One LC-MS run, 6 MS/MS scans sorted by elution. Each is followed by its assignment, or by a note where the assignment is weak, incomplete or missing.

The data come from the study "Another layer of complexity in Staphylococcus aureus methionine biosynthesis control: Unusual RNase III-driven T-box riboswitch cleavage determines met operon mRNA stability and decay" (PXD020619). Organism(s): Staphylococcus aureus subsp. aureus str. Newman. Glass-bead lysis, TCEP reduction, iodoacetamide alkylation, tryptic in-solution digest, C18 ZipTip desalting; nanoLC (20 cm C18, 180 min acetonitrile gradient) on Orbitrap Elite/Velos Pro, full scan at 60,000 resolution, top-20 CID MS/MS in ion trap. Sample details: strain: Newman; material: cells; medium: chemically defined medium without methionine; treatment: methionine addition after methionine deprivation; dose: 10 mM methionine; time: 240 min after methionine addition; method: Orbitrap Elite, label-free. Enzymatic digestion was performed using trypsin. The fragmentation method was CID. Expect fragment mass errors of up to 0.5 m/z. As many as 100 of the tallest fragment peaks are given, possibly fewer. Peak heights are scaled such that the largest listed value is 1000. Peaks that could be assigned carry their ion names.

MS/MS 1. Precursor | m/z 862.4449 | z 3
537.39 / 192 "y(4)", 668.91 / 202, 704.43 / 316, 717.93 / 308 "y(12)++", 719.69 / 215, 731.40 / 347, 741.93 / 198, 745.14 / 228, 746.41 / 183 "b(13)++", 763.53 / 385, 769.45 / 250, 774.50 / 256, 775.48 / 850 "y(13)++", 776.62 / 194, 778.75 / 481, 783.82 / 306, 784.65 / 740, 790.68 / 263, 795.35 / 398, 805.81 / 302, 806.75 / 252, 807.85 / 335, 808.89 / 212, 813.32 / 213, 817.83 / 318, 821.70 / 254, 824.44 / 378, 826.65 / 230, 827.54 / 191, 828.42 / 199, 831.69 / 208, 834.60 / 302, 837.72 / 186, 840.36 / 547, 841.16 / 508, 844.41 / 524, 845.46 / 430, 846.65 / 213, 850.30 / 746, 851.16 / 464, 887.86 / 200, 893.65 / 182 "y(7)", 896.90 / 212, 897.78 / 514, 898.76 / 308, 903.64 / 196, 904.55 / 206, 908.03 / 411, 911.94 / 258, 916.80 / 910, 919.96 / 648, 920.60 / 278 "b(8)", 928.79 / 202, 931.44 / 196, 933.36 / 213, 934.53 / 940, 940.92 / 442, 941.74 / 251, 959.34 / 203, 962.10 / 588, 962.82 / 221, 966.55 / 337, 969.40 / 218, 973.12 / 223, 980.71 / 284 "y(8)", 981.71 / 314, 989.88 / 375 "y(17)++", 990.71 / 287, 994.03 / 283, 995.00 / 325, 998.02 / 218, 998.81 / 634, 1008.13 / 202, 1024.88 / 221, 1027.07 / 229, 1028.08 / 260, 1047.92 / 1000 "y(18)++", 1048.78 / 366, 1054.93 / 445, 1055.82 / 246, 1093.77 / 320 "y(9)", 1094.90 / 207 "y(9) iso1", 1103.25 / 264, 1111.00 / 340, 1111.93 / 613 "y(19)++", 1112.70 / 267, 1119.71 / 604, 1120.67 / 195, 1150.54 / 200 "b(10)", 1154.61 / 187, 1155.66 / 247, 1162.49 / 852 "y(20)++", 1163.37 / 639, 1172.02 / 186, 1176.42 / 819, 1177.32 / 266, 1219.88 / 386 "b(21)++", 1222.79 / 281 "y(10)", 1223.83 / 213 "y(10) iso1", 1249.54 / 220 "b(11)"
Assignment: NFTKDNTVDDVIELSDKLYNLK via the M+1 peak [98%]

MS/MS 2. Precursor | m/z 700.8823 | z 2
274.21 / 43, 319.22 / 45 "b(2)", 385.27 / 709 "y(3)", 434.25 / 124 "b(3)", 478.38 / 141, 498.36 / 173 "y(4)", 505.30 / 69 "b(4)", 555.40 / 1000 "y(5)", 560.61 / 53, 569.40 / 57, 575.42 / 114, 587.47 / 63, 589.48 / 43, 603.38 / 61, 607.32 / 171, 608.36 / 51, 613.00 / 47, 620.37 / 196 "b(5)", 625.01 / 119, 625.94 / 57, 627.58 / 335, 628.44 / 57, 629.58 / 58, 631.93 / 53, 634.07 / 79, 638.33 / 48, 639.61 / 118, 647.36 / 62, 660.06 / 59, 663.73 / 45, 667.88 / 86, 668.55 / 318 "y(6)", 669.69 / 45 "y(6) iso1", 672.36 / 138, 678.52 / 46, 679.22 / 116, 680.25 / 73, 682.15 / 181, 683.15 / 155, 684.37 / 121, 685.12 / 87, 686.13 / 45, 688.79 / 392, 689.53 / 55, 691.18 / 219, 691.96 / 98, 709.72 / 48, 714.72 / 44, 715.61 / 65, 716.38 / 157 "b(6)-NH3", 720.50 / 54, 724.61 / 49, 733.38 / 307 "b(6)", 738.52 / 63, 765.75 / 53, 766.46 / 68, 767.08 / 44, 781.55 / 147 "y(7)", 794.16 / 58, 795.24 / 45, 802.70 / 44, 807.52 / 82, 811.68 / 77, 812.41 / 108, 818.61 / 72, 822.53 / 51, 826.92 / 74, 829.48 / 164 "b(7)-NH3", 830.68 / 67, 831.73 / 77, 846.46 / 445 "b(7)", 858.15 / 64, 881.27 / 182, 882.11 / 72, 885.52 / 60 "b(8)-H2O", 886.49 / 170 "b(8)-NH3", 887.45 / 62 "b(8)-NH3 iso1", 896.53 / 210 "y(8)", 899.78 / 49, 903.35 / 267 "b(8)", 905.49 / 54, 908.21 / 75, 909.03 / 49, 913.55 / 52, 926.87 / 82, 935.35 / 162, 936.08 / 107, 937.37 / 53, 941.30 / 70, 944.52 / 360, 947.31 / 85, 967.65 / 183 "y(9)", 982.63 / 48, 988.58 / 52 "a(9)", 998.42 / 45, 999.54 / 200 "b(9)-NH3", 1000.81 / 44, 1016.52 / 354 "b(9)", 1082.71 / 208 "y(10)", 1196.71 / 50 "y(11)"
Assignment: (cam)-FNDADLIGLPLR [70%] / something else [30%]

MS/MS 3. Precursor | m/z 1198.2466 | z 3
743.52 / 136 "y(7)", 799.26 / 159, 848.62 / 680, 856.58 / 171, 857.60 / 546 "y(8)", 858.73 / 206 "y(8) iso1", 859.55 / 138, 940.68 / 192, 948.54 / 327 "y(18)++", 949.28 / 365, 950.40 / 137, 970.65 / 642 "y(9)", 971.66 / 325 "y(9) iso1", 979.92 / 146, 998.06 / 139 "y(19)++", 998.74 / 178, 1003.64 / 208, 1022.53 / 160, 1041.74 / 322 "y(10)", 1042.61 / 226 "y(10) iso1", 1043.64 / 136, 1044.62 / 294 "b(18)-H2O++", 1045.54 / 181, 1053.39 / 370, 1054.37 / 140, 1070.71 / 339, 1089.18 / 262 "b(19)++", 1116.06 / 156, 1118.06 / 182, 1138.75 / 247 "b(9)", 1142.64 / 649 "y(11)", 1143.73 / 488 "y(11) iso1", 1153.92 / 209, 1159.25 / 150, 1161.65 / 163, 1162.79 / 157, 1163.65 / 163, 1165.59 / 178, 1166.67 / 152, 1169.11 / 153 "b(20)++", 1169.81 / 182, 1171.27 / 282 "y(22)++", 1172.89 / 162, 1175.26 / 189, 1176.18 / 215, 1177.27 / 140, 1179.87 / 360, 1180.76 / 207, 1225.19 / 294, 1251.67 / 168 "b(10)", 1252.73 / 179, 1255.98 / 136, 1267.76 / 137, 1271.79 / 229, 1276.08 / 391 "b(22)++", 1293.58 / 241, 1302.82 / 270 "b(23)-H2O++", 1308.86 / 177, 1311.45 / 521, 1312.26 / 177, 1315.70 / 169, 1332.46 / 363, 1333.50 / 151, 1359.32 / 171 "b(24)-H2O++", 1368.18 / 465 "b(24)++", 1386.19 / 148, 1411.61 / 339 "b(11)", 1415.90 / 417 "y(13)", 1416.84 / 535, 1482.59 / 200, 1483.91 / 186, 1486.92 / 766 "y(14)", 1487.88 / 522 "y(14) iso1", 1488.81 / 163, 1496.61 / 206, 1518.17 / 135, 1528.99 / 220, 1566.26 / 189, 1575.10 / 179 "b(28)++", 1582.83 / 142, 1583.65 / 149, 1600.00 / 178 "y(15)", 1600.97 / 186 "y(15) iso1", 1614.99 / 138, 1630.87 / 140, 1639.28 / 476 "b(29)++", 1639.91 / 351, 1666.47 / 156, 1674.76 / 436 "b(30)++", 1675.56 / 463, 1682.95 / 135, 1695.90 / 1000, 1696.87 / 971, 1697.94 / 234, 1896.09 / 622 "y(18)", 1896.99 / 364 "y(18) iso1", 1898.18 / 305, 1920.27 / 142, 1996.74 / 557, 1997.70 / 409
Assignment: LTFMHAYNC(cam)IC(cam)AN(deam)VPAQIAC(cam)ITALNEGLEAPK via the M+1 peak [70%] / LTFMHAYN(deam)C(cam)IC(cam)ANVPAQIAC(cam)ITALNEGLEAPK via the M+1 peak [15%] / LTFMHAYNC(cam)IC(cam)ANVPAQ(deam)IAC(cam)ITALNEGLEAPK via the M+1 peak [5%]

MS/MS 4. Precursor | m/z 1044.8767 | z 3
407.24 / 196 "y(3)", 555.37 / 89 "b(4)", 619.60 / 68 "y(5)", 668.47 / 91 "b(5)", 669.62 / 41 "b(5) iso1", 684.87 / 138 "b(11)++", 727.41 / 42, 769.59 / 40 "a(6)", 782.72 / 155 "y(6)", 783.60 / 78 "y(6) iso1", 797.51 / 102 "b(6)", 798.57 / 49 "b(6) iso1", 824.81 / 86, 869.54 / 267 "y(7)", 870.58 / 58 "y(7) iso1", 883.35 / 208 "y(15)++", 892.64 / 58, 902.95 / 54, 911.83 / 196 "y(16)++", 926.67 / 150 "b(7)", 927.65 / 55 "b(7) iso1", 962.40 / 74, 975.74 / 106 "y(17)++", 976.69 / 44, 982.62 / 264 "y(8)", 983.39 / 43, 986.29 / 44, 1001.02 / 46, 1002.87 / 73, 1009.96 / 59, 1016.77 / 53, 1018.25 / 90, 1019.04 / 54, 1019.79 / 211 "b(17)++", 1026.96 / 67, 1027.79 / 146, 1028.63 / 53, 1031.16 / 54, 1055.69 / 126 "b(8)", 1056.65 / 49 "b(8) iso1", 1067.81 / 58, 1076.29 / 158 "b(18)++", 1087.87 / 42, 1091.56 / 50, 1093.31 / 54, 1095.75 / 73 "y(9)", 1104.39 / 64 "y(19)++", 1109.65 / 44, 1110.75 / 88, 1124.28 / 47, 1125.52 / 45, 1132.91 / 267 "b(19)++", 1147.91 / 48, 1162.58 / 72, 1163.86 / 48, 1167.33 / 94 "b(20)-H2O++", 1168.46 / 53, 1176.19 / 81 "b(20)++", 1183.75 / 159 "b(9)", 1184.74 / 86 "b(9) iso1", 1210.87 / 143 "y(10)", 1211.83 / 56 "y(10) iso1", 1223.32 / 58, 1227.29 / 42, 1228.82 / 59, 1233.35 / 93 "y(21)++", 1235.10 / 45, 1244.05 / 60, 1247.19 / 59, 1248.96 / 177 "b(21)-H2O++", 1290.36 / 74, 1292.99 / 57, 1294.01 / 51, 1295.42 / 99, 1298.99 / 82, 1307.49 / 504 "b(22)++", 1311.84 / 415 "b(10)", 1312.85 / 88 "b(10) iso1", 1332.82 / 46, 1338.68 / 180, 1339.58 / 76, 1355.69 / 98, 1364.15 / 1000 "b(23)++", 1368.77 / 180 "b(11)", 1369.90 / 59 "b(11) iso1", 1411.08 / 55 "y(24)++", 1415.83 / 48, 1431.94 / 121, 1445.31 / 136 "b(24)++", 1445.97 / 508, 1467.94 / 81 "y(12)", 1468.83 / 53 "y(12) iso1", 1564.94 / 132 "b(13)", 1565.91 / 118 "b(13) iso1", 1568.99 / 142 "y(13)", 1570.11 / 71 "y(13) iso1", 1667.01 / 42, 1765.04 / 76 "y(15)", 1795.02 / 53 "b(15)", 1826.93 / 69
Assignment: (cam)-VRELLEEEQQGPVTEQDIISYVLYPK [45%] / VRE(cam)LLEEEQQGPVTEQDIISYVLYPK [15%] / something else [40%]

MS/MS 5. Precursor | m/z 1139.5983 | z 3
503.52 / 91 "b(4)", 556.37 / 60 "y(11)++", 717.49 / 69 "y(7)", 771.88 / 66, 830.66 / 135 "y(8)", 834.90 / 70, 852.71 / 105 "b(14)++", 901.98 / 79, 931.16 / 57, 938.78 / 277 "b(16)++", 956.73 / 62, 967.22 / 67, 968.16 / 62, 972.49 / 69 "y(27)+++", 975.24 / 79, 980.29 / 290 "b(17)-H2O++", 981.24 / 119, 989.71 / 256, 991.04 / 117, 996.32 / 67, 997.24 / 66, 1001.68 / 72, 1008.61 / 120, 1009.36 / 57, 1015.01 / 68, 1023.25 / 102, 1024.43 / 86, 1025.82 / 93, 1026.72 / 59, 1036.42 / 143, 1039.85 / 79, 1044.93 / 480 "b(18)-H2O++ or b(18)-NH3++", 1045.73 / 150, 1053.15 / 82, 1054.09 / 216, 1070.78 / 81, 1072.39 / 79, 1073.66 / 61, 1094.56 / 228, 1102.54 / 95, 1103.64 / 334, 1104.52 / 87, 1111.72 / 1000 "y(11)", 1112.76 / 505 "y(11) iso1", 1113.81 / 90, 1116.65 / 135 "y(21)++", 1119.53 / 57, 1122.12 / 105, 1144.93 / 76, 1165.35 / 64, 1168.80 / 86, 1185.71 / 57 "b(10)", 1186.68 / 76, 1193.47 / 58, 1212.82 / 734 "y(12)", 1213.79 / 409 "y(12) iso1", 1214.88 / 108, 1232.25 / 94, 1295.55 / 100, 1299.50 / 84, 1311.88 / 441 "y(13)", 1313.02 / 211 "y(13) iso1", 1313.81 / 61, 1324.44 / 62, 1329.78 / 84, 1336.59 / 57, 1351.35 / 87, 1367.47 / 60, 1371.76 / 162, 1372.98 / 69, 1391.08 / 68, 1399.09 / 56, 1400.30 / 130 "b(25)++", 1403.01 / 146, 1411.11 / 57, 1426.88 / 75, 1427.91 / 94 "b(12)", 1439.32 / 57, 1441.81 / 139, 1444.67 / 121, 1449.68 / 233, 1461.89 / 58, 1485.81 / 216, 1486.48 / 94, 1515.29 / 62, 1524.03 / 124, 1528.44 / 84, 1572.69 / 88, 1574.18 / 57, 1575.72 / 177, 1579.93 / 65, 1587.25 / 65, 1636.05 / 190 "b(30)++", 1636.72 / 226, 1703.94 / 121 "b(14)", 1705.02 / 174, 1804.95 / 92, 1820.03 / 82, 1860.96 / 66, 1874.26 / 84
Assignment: (+26)-EYAIVNLDQLNKFEDGTEVTPALLVESGVVK [65%] / something else [35%]

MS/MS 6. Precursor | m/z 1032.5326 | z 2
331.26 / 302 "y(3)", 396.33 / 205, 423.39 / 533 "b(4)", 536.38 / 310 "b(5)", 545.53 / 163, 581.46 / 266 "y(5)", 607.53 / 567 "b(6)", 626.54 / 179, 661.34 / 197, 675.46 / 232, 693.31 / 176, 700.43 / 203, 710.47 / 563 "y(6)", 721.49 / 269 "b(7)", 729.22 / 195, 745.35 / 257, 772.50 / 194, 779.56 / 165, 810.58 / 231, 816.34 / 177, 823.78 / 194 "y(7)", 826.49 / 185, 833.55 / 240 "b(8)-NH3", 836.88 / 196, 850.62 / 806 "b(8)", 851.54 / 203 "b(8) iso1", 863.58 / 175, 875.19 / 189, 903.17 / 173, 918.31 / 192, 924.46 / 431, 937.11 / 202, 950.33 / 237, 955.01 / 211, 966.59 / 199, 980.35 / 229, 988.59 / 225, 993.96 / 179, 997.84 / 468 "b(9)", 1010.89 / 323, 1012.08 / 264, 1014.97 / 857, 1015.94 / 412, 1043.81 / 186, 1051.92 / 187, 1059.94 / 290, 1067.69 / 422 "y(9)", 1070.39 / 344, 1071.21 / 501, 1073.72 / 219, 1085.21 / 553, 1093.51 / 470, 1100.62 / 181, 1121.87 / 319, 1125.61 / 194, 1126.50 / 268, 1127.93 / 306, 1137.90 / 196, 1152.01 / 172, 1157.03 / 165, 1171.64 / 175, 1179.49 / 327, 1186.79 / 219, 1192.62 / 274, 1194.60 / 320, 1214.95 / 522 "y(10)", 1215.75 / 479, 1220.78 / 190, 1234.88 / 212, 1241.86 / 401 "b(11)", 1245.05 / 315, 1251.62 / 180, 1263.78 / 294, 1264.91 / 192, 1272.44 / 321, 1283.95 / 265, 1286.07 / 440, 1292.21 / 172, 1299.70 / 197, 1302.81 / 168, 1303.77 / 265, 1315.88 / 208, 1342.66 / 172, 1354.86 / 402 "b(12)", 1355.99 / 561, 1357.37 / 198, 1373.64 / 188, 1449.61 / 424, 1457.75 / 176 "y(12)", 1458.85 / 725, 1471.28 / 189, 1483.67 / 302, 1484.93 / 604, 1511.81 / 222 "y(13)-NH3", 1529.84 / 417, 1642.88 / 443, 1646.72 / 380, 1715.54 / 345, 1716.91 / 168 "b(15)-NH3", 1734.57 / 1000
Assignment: (+26)-VAIILANEFEDIEYSSPK [90%]